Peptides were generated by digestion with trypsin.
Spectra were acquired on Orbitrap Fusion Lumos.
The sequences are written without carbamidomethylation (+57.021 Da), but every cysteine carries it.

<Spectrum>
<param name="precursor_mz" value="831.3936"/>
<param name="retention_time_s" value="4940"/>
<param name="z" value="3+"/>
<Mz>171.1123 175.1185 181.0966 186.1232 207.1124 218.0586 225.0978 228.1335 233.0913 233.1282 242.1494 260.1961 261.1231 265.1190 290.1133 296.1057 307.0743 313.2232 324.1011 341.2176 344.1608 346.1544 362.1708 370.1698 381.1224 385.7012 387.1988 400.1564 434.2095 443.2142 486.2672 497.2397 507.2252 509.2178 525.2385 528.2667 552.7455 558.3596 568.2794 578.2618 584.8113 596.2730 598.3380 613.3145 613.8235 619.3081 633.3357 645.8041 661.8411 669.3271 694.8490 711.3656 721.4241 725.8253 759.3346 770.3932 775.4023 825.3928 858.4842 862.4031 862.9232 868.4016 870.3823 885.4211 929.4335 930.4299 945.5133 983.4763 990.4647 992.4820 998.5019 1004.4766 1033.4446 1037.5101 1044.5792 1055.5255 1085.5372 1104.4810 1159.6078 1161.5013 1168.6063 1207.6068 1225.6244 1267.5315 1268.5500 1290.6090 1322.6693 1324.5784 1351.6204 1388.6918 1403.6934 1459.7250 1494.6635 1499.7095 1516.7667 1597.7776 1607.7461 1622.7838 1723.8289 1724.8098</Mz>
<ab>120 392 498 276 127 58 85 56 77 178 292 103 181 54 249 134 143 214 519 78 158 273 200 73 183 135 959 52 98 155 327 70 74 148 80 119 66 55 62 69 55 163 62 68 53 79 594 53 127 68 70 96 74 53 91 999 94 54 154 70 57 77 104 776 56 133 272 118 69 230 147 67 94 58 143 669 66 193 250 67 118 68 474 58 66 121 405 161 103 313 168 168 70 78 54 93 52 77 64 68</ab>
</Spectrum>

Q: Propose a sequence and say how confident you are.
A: YCGKPYTYAYGLGLN(deam)HFVPDR
Assignment confidence: 0.99

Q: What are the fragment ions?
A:
| m/z | ion |
|---|---|
| 171.1123 | internal GL |
| 175.1185 | y1 |
| 186.1232 | internal GK |
| 218.0586 | internal CG |
| 228.1335 | internal GLG |
| 233.1282 | internal PY-28 |
| 261.1231 | internal PY |
| 265.1190 | internal YT |
| 296.1057 | a2 |
| 324.1011 | b2 |
| 341.2176 | internal GLGL |
| 344.1608 | internal PYT-18 |
| 346.1544 | internal CGK |
| 362.1708 | internal PYT |
| 370.1698 | y3-17 |
| 381.1224 | b3 |
| 385.7012 | y6^2 |
| 387.1988 | y3 |
| 434.2095 | y7-18^2 |
| 443.2142 | y7^2 |
| 486.2672 | y4 |
| 509.2178 | b4 |
| 528.2667 | y9^2 |
| 552.7455 | b9^2 |
| 584.8113 | y10^2 |
| 596.2730 | internal PYTYA |
| 613.3145 | y11^2 |
| 633.3357 | y5 |
| 694.8490 | y12^2 |
| 759.3346 | internal PYTYAY |
| 770.3932 | y6 |
| 825.3928 | precursor-18^3 |
| 868.4016 | y7-17 |
| 870.3823 | b7 |
| 885.4211 | y7 |
| 930.4299 | b16^2 |
| 983.4763 | y17-18^2 |
| 992.4820 | y17^2 |
| 998.5019 | y8 |
| 1033.4446 | b8 |
| 1037.5101 | y9-18 |
| 1055.5255 | y9 |
| 1104.4810 | b9 |
| 1168.6063 | y10 |
| 1207.6068 | y11-18 |
| 1225.6244 | y11 |
| 1267.5315 | b10 |
| 1324.5784 | b11 |
| 1388.6918 | y12 |
| 1459.7250 | y13 |
| 1494.6635 | b13 |
| 1607.7461 | b14 |
| 1622.7838 | y14 |
| 1723.8289 | y15 |